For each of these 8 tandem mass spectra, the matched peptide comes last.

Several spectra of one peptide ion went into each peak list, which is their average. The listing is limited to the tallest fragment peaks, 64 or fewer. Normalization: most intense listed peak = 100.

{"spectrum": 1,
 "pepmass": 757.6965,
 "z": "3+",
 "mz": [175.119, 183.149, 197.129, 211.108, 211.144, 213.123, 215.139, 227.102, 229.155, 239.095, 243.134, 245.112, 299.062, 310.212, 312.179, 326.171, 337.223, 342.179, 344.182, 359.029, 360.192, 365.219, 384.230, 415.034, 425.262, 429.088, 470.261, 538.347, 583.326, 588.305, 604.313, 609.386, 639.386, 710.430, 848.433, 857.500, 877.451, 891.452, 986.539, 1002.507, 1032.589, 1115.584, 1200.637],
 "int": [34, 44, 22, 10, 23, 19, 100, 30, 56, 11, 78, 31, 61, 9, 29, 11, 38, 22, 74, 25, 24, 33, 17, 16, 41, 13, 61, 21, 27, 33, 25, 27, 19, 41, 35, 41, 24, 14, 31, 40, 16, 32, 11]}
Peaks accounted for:
215.139	a2
243.134	b2
470.261	b4
710.430	y6
425.262	y3
857.500	y7
175.119	y1
1115.584	y9
986.539	y8
312.179	y2
609.386	y5
538.347	y4
Candidate peptides:
1. LELNYDNFM[Oxidation]EEFTAILHR: almost certain, 99%
Modified residues: oxidation on M9
Calculated monoisotopic mass: 2270.0678 Da

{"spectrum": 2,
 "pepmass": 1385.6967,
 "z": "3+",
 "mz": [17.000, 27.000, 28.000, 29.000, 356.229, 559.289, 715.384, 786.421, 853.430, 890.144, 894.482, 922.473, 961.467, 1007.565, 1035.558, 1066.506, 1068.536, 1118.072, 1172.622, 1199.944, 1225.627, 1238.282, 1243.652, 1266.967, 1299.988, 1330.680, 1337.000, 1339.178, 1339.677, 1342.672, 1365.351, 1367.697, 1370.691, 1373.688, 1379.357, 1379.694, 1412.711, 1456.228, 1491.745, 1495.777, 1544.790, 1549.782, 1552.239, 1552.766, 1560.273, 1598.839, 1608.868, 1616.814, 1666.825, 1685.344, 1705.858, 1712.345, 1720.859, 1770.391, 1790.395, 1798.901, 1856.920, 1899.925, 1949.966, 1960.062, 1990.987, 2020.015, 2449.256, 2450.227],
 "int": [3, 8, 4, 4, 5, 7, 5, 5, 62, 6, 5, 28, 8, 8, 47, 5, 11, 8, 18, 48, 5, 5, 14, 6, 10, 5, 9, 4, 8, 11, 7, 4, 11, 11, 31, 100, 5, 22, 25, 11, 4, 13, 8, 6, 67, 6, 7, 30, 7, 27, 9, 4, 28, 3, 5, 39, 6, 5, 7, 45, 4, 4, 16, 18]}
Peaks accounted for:
1379.694	prec-H2O 3+
1560.273	y30 2+
853.430	y17 2+
1798.901	y35 2+
1616.814	y31 2+
1720.859	y33 2+
1685.344	y32 2+
1491.745	y29 2+
1456.228	y28 2+
2450.227	b23
2449.256	y24
1068.536	y21 2+
1299.988	y38 3+
1705.858	y17
1339.677	y26 2+ iso1
1118.072	y22 2+
961.467	y19 2+
1666.825	b31 2+
1266.967	y37 3+
1790.395	y35-NH3 2+
1412.711	y27 2+
1066.506	y11
1225.627	b23 2+
1899.925	y37 2+
1330.680	y26-NH3 2+
2020.015	b19
1339.178	y26 2+
1367.697	b25 2+
1990.987	b39 2+
1712.345	y33-NH3 2+
1770.391	y34 2+
Candidate peptides:
1. KQ[Deamidated]VSDGVAHIHASFNNTIVTITDRQGNALGWATAGGSGFR: highly likely, 85%
2. KQVSDGVAHIHASFNN[Deamidated]TIVTITDRQGNALGWATAGGSGFR: less likely, 10%
The doubt is over which residue is modified.
Modified residues: deamidation on Q2
Calculated monoisotopic mass: 4154.0682 Da

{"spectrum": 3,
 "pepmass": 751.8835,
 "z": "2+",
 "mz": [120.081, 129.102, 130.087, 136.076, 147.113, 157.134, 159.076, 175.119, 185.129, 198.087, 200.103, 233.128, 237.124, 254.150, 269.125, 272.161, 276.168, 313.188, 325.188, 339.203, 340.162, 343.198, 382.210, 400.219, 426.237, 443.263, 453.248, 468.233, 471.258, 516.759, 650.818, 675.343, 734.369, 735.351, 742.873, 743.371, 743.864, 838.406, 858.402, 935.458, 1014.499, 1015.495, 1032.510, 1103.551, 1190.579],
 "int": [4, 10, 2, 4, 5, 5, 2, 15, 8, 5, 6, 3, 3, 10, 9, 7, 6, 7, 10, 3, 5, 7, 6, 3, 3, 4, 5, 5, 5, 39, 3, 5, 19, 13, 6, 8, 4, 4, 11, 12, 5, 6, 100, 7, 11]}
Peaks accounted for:
1032.510	y9
516.759	y9 2+
175.119	y1
935.458	y8
1190.579	y11
185.129	b2
743.371	prec-NH3 2+
313.188	b3
1103.551	y10
742.873	prec-H2O 2+
382.210	b4-H2O
200.103	AQ internal
471.258	b5
453.248	b5-H2O
468.233	y8 2+
157.134	a2
675.343	y6
1014.499	y9-H2O
136.076	Imm-Y
838.406	y7
743.864	prec-NH3 2+ iso1
443.263	a5
400.219	b4
650.818	y12-H2O 2+
159.076	SA internal
Candidate peptides:
1. LAQSAPPYGNTIDR: almost certain, 99%
Modified residues: none
Calculated monoisotopic mass: 1501.7525 Da

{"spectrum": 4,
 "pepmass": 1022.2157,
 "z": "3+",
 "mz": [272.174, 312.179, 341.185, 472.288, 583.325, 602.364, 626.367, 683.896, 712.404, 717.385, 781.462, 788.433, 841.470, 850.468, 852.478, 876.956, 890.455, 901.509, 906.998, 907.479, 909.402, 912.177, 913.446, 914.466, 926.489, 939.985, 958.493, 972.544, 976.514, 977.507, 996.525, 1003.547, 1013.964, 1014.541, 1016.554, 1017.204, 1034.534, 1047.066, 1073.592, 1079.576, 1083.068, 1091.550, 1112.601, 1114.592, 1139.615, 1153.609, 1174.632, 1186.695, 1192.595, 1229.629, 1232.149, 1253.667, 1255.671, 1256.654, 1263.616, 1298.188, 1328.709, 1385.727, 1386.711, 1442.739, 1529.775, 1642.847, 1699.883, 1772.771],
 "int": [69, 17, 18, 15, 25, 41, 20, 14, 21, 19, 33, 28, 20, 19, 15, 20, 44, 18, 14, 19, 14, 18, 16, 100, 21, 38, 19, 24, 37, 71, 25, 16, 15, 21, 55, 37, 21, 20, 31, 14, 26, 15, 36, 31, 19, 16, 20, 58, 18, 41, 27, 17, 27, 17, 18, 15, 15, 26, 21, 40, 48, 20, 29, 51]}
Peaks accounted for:
1186.695	y12
1016.554	prec-NH3 3+
890.455	b15 2+
1229.629	b10
602.364	y6
939.985	b16 2+
1073.592	y11
788.433	y8
1232.149	b22 2+
1385.727	b12
996.525	b17 2+
972.544	y10
926.489	b7-H2O
1386.711	b12 iso1
1642.847	b14
1174.632	b21 2+
1047.066	b18 2+
717.385	y7
901.509	y9
1328.709	b11
Candidate peptides:
1. KWRPQTFADVVGQEHVLTALAN[Deamidated]GLSLGR: highly likely, 90%
Modified residues: deamidation on N22
Calculated monoisotopic mass: 3063.6254 Da

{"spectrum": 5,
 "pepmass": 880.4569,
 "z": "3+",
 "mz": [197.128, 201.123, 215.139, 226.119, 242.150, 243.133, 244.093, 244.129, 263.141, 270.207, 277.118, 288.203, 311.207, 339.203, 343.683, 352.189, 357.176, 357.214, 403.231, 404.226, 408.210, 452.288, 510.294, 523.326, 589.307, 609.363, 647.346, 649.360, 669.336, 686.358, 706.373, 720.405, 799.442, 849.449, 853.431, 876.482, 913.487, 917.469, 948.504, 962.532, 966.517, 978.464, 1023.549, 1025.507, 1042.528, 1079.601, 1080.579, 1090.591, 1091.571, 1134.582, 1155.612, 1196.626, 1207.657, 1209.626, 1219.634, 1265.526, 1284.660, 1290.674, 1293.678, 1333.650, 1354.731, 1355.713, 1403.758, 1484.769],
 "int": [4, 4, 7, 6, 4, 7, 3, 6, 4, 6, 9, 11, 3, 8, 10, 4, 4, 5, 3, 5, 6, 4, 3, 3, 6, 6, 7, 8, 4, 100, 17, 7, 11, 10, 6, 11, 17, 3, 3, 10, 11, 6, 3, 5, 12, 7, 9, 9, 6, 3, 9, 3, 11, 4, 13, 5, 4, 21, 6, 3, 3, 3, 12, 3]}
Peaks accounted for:
686.358	y7
913.487	y9
1042.528	y10
966.517	b9
799.442	y8
343.683	y7 2+
1155.612	y11
277.118	Q[Deamidated]F internal
243.133	b2
1079.601	b10
215.139	a2
589.307	y6
853.431	b8
609.363	b6
404.226	y4
1025.507	y10-NH3
357.176	LEN internal
1284.660	y12
669.336	y7-NH3
510.294	b5
1484.769	b13
1355.713	b12
948.504	b9-H2O
244.093	EN internal
Candidate peptides:
1. LEGPIVEDILQ[Deamidated]FELENLPGQSAAR: almost certain, 99%
Modified residues: deamidation on Q11
Calculated monoisotopic mass: 2638.3490 Da

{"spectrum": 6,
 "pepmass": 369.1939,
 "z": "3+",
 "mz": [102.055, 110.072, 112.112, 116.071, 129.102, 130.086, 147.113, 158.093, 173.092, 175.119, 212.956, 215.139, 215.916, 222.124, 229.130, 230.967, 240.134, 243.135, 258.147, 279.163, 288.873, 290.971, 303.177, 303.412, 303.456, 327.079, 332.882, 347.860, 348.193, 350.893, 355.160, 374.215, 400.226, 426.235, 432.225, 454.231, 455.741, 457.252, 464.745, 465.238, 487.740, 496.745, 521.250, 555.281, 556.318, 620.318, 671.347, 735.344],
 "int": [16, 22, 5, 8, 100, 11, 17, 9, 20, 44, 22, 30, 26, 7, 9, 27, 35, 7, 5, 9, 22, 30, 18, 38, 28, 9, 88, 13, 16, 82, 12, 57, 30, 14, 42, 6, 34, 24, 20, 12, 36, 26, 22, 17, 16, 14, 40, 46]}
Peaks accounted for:
374.215	y3
735.344	y6
175.119	y1
432.225	y7 2+
671.347	y6-CH4SO
487.740	y8-H2O 2+
400.226	y7-CH4SO 2+
215.139	a2
496.745	y8 2+
457.252	y4-CH4SO
521.250	y4
464.745	y8-CH4SO 2+
303.177	y2
556.318	y5-CH4SO
348.193	prec-CH4SO 3+ iso1
102.055	Imm-E
620.318	y5
347.860	prec-CH4SO 3+
465.238	y8-CH4SO 2+ iso1
158.093	y1-NH3
243.135	b2
Candidate peptides:
1. LEKDVM[Oxidation]AQR: almost certain, 99%
Modified residues: oxidation on M6
Calculated monoisotopic mass: 1104.5597 Da

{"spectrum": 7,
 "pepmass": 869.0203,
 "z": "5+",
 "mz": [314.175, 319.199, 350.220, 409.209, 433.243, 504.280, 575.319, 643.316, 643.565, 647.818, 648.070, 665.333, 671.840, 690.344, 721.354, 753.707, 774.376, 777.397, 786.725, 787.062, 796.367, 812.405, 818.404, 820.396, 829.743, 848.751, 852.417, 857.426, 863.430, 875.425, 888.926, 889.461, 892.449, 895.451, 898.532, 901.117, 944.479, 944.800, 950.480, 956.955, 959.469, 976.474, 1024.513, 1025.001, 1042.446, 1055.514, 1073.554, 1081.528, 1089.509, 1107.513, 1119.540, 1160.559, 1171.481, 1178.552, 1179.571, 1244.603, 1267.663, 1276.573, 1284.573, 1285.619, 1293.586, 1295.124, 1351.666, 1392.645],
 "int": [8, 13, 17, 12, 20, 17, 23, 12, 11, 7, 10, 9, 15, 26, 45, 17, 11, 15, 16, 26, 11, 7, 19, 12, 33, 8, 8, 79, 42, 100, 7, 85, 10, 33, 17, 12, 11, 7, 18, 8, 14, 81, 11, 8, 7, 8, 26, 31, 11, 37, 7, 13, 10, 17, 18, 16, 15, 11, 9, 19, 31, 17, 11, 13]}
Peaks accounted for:
875.425	y9
976.474	y10
857.426	y9-H2O
1107.513	y11
1293.586	y13
690.344	y7
575.319	y6
433.243	y4
818.404	y8
1179.571	y12 iso1
504.280	y5
1178.552	y12
350.220	b3
1392.645	y14
319.199	y3
901.117	y26 3+
796.367	b7
1171.481	b10
665.333	b6
1284.573	b11
314.175	VVD internal
1025.001	b18 2+
1042.446	b9
Candidate peptides:
1. LHVDEAMMDEIKQ[Deamidated]VHASIN[Deamidated]PVETLFVVDAMTGQDAANTAK: almost certain, 99%
Modified residues: deamidation on Q13 and deamidation on N19
Calculated monoisotopic mass: 4340.0651 Da

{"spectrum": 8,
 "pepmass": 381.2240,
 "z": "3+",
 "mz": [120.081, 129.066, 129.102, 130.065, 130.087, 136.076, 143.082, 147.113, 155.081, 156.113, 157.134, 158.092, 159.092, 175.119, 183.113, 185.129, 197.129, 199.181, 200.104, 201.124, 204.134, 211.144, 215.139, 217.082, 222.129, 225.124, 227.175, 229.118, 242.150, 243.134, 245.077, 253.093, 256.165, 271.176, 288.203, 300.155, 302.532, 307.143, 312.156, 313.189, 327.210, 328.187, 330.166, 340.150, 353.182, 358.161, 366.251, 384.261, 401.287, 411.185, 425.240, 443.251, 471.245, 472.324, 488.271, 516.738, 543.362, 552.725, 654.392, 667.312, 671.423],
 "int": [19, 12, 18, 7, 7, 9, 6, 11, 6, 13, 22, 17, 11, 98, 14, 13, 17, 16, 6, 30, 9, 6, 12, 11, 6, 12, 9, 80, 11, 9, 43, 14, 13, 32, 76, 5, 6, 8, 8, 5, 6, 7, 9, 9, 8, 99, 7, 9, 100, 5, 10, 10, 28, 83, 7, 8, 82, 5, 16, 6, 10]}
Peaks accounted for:
401.287	y3
358.161	b3
175.119	y1
472.324	y4
543.362	y5
229.118	b2
288.203	y2
245.077	DE internal
271.176	y2-NH3
201.124	a2
471.245	b4
157.134	AL-CO internal
158.092	y1-NH3
199.181	LL-CO internal
654.392	y6-NH3
185.129	AL internal
256.165	AAL internal
225.124	EL-H2O internal
215.139	EL-CO internal
242.150	LQ internal
217.082	DE-CO internal
443.251	a4
671.423	y6
340.150	b3-H2O
384.261	y3-NH3
227.175	LL internal
243.134	EL internal
330.166	a3
143.082	AA internal
200.104	QA internal
313.189	LQA internal
Candidate peptides:
1. LDELQAALLR: almost certain, 99%
Modified residues: none
Calculated monoisotopic mass: 1140.6503 Da

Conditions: Species sampled: Escherichia coli. Precursor fragmentation: HCD.